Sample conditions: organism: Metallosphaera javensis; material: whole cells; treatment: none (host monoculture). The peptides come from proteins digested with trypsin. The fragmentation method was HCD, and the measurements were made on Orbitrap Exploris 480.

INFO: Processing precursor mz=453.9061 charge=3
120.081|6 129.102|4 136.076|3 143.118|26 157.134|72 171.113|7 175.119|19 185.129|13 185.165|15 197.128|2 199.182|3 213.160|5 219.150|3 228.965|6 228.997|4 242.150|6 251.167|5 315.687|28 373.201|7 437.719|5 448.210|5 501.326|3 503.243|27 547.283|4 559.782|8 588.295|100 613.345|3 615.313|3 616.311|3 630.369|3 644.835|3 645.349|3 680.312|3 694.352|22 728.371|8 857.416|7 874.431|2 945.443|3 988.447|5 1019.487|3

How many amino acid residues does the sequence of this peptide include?
Number of residues: 12.

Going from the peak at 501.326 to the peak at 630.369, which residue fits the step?
Observed 129.043, residue mass 129.043, matched to glutamate (E).

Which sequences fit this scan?
#1 AIGIMEDEGLRR - high, 99%

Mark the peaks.
175.119 y1
501.326 y4
251.167 y4++
630.369 y5
315.687 y5++
373.201 y6++
874.431 y7
437.719 y7++
503.243 y8++
559.782 y9++
588.295 y10++
644.835 y11++
185.129 b2
242.150 b3
615.313 b6
613.345 y5-NH3
728.371 y6-NH3
857.416 y7-NH3
988.447 y8-NH3
157.134 a2
143.118 internal-IG-CO
171.113 internal-IG

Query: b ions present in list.
b2, b3 and b6.

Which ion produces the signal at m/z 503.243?
Peak m/z 503.243 -> y8++: the last 8 residues (MEDEGLRR), charge 2+.

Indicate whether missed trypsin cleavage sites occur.
Yes, 1: after R11.

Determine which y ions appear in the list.
y1, y4, y5, y6, y7, y8, y9, y10 and y11.